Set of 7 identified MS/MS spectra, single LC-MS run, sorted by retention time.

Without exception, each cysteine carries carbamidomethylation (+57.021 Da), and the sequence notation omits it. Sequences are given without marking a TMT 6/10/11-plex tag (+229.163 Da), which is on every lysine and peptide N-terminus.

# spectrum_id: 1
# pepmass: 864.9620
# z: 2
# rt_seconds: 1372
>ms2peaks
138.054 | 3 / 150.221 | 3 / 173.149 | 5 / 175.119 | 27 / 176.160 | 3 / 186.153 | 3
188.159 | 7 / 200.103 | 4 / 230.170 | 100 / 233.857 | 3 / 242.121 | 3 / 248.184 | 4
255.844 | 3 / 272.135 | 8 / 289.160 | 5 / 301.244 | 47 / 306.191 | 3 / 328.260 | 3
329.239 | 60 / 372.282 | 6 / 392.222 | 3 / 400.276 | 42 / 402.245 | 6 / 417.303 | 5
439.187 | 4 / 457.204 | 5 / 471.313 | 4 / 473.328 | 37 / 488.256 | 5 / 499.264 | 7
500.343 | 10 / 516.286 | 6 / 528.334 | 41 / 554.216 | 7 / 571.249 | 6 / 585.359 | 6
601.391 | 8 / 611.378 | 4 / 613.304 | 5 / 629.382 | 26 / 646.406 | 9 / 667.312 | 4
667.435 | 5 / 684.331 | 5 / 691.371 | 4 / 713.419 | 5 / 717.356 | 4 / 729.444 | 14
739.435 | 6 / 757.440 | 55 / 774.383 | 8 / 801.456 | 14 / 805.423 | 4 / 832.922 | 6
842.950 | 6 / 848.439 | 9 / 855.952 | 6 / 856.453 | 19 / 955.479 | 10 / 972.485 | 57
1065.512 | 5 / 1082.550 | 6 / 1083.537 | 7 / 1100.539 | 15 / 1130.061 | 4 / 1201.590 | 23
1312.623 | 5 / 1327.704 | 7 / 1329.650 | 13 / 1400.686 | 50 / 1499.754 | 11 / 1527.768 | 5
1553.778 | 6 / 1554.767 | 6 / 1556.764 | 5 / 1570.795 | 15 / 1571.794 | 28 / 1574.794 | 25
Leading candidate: VAQTQPTGSNNINR - 99%
Ion assignments: y1 = 175.119 | internal-AQ = 200.103 | whole tag = 230.170 | y2-NH3 = 272.135 | y2 = 289.160 | a1 = 301.244 | b1 = 329.239 | a2 = 372.282 | b2 = 400.276 | y3 = 402.245 | internal-PTGSN = 457.204 | y4-NH3 = 499.264 | a3 = 500.343 | y4 = 516.286 | b3 = 528.334 | internal-PTGSNN = 571.249 | y5-NH3 = 613.304 | b4 = 629.382 | y6 = 717.356 | a5 = 729.444 | b5-H2O = 739.435 | b5 = 757.440 | y7 = 774.383 | precursor-H2O^2 = 855.952 | precursor-NH3^2 = 856.453 | y9 = 972.485 | y10 = 1100.539 | y11 = 1201.590 | y12-NH3 = 1312.623 | y12 = 1329.650 | y13 = 1400.686

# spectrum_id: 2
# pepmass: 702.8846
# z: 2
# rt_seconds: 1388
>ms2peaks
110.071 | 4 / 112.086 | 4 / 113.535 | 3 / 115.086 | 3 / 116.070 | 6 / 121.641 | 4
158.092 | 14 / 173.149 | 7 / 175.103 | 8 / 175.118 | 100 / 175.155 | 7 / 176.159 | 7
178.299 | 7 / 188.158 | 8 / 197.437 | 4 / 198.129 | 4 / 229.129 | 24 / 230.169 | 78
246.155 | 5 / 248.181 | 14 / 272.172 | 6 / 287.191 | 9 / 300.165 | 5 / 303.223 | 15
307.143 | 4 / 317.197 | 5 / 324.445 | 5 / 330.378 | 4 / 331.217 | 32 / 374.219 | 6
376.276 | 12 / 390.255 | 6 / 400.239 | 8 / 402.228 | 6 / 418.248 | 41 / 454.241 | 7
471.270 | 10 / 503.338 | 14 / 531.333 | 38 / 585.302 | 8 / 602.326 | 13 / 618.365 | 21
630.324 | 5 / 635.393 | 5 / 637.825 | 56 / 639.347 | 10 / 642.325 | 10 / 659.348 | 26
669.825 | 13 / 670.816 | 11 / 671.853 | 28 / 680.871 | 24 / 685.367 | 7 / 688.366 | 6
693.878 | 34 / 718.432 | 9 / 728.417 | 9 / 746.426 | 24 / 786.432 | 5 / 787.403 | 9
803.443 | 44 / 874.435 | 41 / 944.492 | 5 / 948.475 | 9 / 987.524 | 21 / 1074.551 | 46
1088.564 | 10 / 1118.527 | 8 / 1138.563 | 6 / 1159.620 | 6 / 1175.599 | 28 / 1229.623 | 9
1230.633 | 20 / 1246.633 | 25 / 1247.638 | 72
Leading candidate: TSISQGPSTAAR - 99%
Ion assignments: R-NH3 immonium = 112.086 | y1-NH3 = 158.092 | y1 = 175.118 | y2-NH3 = 229.129 | whole tag = 230.169 | y2 = 246.155 | y3-NH3 = 300.165 | a1 = 303.223 | y3 = 317.197 | b1 = 331.217 | a2 = 390.255 | b2-H2O = 400.239 | b2 = 418.248 | a3 = 503.338 | b3 = 531.333 | y6-NH3 = 585.302 | y6 = 602.326 | b4 = 618.365 | y7-NH3 = 642.325 | y7 = 659.348 | precursor-H2O^2 = 693.878 | a5 = 718.432 | b5-H2O = 728.417 | b5 = 746.426 | y8 = 787.403 | b6 = 803.443 | y9 = 874.435 | b8 = 987.524 | y11 = 1074.551 | b9 = 1088.564 | b10 = 1159.620

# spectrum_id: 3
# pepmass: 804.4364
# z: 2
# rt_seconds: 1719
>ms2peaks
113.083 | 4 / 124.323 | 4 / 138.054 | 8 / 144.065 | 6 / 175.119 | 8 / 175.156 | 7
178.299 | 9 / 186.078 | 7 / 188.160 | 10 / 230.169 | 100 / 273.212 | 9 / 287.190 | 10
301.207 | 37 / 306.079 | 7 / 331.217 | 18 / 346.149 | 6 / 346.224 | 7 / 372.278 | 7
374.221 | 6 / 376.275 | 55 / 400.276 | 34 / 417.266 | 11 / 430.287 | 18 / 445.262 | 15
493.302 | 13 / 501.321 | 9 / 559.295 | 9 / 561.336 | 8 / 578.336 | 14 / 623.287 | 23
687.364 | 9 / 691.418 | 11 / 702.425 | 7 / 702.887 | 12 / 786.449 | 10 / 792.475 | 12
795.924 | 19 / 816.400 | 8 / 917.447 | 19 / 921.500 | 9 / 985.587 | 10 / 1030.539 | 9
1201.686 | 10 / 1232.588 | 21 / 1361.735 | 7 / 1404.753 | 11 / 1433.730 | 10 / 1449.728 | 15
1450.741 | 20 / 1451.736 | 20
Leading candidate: GSANQETLSDK - 99%
Ion assignments: whole tag = 230.169 | b1 = 287.190 | a2 = 346.224 | b2 = 374.221 | y1 = 376.275 | a3 = 417.266 | b3 = 445.262 | b4 = 559.295 | y3 = 578.336 | b5 = 687.364 | y4 = 691.418 | y5 = 792.475 | precursor-NH3^2 = 795.924 | b6 = 816.400 | b7 = 917.447 | y6 = 921.500 | b8 = 1030.539 | b10 = 1232.588

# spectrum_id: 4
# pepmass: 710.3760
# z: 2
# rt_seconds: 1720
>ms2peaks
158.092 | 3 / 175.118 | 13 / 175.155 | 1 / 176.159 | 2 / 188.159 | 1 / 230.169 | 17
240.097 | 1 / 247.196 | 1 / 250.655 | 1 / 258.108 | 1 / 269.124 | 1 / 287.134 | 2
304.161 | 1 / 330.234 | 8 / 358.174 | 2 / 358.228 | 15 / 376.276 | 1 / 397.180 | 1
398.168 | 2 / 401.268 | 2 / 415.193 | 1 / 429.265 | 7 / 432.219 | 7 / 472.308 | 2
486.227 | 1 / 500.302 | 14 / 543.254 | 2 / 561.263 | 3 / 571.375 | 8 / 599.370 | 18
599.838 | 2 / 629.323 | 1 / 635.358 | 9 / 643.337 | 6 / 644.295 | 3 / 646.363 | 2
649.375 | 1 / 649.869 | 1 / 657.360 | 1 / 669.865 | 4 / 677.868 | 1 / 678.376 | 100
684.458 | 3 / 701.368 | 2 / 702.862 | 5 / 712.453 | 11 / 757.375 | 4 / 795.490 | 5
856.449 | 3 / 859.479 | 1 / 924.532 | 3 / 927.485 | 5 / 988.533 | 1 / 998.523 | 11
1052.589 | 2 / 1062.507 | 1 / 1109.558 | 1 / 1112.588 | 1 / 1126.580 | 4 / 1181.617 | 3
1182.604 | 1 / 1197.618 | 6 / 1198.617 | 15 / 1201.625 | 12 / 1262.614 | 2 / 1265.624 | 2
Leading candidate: QAAVLM(+15.99)EQER - 99%
Ion assignments: y1-NH3 = 158.092 | y1 = 175.118 | whole tag = 230.169 | y2-NH3 = 287.134 | y2 = 304.161 | a1 = 330.234 | b1 = 358.228 | a2 = 401.268 | y3-NH3 = 415.193 | b2 = 429.265 | y3 = 432.219 | a3 = 472.308 | b3 = 500.302 | y4-H2O = 543.254 | y4 = 561.263 | a4 = 571.375 | b4 = 599.370 | y5-CH4SO = 644.295 | precursor-CH4SO^2 = 678.376 | a5 = 684.458 | precursor-H2O^2 = 701.368 | b5 = 712.453 | b6-CH4SO = 795.490 | y7-CH4SO = 856.449 | b7-CH4SO = 924.532 | y8-CH4SO = 927.485 | b7 = 988.533 | y9-CH4SO = 998.523 | b8-CH4SO = 1052.589

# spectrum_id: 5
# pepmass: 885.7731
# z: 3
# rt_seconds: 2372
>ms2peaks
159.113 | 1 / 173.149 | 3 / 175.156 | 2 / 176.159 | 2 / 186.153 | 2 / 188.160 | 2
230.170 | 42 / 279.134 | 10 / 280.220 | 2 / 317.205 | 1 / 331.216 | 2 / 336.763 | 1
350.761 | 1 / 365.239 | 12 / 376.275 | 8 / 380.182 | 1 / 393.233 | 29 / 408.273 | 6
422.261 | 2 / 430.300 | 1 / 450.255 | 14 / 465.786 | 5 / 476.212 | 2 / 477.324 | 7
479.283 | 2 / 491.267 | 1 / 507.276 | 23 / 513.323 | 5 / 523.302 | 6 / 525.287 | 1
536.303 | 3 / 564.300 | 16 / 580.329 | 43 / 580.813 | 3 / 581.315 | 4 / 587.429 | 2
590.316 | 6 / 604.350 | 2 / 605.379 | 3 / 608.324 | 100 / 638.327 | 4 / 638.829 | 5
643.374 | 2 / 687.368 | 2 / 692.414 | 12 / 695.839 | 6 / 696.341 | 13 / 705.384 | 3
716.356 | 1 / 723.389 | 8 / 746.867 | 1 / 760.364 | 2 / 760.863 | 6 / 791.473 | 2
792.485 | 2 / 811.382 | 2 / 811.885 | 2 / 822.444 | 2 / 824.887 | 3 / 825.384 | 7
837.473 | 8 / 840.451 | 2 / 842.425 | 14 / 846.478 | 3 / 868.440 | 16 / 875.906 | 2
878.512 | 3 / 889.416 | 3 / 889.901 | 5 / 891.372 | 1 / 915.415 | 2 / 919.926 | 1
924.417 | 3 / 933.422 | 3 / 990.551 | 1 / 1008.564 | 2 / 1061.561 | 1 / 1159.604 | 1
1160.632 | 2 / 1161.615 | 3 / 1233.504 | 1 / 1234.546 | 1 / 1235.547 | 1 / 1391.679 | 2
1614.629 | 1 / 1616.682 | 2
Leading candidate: KLDDDDDDEEESVSQTK - 90%
Ion assignments: whole tag = 230.170 | b2^2 = 350.761 | y1 = 376.275 | b3^2 = 408.273 | b4^2 = 465.786 | y2 = 477.324 | b5^2 = 523.302 | b6^2 = 580.813 | b6^2+i = 581.315 | b1 = 587.429 | y3 = 605.379 | b7^2 = 638.327 | b7^2+i = 638.829 | y4 = 692.414 | b8^2 = 695.839 | b9^2 = 760.364 | y5 = 791.473 | b10^2 = 824.887 | y6 = 878.512 | b11^2 = 889.416 | b12-NH3^2 = 924.417 | b6 = 1160.632

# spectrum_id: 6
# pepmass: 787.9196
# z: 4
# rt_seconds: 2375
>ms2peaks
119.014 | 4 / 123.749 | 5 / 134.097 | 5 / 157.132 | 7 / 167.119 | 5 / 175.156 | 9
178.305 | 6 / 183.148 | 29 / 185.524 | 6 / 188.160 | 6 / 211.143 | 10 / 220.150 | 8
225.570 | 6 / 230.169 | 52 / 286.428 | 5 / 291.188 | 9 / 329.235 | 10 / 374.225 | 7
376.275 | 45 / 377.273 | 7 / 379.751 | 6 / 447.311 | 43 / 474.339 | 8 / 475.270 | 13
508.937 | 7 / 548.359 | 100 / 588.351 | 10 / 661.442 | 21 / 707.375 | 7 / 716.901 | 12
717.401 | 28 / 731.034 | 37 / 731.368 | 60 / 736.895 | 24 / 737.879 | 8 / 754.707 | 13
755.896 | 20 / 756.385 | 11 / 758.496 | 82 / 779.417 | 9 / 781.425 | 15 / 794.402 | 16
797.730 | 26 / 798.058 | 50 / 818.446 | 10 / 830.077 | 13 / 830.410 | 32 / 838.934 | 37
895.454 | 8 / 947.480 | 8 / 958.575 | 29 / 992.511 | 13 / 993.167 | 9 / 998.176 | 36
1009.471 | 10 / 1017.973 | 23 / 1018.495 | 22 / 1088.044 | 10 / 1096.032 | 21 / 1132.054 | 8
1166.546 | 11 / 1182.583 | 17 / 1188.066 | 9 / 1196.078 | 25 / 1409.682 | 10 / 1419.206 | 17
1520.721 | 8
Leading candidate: GSTIETEQKEDRNEDAEPITAK - 99%
Ion assignments: internal-PI-CO = 183.148 | internal-PI = 211.143 | whole tag = 230.169 | b2 = 374.225 | y1 = 376.275 | y5^2 = 379.751 | y2 = 447.311 | b3 = 475.270 | y3 = 548.359 | b4 = 588.351 | y4 = 661.442 | b9^2 = 716.901 | b5 = 717.401 | b15^3 = 731.034 | b15^3+i = 731.368 | y11^2 = 736.895 | b16^3 = 754.707 | y5 = 758.496 | b10^2 = 781.425 | y12^2 = 794.402 | b17^3 = 797.730 | b17^3+i = 798.058 | b6 = 818.446 | b18^3 = 830.077 | b18^3+i = 830.410 | b11^2 = 838.934 | b7 = 947.480 | y7 = 958.575 | b15^2 = 1096.032 | b17^2 = 1196.078

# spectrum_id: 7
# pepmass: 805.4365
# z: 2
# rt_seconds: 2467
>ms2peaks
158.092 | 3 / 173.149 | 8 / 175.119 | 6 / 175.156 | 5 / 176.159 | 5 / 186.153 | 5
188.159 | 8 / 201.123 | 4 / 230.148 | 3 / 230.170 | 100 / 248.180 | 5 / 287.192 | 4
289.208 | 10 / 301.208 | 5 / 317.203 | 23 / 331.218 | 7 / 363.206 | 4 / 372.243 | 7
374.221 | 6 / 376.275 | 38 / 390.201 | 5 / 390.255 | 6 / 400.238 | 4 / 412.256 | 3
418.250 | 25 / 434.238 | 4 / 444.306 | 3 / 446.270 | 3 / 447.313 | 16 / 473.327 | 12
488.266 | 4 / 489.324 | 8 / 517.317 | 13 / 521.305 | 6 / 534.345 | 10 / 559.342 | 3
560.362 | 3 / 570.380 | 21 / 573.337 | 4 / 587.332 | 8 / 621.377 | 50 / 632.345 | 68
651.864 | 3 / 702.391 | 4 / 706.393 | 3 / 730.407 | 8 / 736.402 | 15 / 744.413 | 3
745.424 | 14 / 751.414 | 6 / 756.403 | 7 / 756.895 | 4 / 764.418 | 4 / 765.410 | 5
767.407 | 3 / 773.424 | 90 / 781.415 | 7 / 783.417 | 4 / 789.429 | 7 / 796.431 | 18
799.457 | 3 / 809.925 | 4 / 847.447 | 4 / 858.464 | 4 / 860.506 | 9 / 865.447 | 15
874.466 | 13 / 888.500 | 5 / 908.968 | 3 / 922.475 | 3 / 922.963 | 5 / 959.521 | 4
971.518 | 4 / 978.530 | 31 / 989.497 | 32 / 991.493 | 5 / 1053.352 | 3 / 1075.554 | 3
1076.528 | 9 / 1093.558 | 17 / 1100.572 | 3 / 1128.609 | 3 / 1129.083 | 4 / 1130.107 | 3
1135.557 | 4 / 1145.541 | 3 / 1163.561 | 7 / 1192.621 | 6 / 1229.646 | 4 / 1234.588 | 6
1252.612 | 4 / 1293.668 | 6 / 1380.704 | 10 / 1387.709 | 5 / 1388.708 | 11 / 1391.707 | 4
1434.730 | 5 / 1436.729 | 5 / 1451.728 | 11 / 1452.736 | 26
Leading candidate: STVDLEDSSAK - 99%
Ion assignments: internal-TV = 201.123 | whole tag = 230.170 | a1 = 289.208 | b1 = 317.203 | y1 = 376.275 | a2 = 390.255 | b2-H2O = 400.238 | b2 = 418.250 | y2 = 447.313 | a3 = 489.324 | b3 = 517.317 | y3 = 534.345 | y4 = 621.377 | b4 = 632.345 | y5 = 736.402 | b5 = 745.424 | precursor-H2O^2 = 796.431 | y6 = 865.447 | b6 = 874.466 | y7 = 978.530 | b7 = 989.497 | y8-H2O = 1075.554 | b8 = 1076.528 | y8 = 1093.558 | b9-H2O = 1145.541 | b9 = 1163.561 | y9 = 1192.621 | b10 = 1234.588 | y10 = 1293.668

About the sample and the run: The study's record names Homo sapiens and Mus musculus. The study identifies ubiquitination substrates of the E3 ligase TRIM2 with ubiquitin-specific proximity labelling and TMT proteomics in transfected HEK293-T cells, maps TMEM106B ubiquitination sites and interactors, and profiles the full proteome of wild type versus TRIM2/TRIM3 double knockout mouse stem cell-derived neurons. Lysis, reduction/alkylation, SP3 trypsin digestion, TMT isobaric labelling, pooling, offline high pH reversed-phase fractionation; nanoLC C18 with DDA on Orbitrap Fusion Lumos, positive mode. Sample conditions: method: TMT isobaric labelling, high pH reversed-phase fractionation, nanoLC-MS/MS DDA; fraction: fraction 7. The enzyme used for digestion was trypsin. Ions fragmented via HCD.